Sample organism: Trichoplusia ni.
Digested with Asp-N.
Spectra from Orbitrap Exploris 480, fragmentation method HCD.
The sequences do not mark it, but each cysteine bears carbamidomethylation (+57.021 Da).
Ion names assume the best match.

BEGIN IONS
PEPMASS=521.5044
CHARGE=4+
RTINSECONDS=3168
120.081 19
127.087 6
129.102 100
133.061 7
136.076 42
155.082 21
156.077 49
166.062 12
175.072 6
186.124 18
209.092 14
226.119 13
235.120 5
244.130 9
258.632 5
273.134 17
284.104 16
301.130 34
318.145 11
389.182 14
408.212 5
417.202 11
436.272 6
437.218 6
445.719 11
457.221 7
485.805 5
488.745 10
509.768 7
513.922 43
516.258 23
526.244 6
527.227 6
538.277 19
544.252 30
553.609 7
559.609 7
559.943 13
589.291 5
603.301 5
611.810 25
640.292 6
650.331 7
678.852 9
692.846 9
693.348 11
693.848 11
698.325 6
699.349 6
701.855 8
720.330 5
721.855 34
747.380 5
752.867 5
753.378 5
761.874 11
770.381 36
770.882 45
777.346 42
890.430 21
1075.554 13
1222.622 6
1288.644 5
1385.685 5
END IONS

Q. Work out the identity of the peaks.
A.
- immonium F, 120.081
- PG-CO internal, 127.087
- immonium Y, 136.076
- PG internal, 155.082
- y1+, 156.077
- GK internal, 186.124
- b2-H2O+, 226.119
- HP internal, 235.120
- b2+, 244.130
- y2-H2O+, 301.130
- PGY internal, 318.145
- y6++, 389.182
- y10+++, 408.212
- y7++, 445.719
- y8++, 509.768
- y13+++, 513.922
- a4+, 516.258
- b4-H2O+, 526.244
- b4-NH3+, 527.227
- y9++, 538.277
- b4+, 544.252
- y14+++, 559.609
- y14+++ M+1, 559.943
- y4+, 589.291
- y10-NH3++, 603.301
- y10++, 611.810
- PGYFGK internal, 650.331
- y11++, 693.348
- y11++ M+1, 693.848
- b6+, 698.325
- y5+, 720.330
- y12++, 721.855
- y13-NH3++, 761.874
- y13++, 770.381
- y13++ M+1, 770.882
- y6+, 777.346
- y7+, 890.430
- y9+, 1075.554
- y10+, 1222.622
- b11-H2O+, 1288.644
- y11+, 1385.685

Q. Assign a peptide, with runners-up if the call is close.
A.
1. DKYHPGYFGKLGMRNYH 98%

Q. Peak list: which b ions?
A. b2, b4 and b6.

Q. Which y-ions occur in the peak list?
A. y1, y4, y5, y6, y7, y8, y9, y10, y11, y12, y13 and y14.

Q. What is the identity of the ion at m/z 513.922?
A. m/z 513.922 is assigned as y13+++, that is, the last 13 residues (PGYFGKLGMRNYH), charge 3+.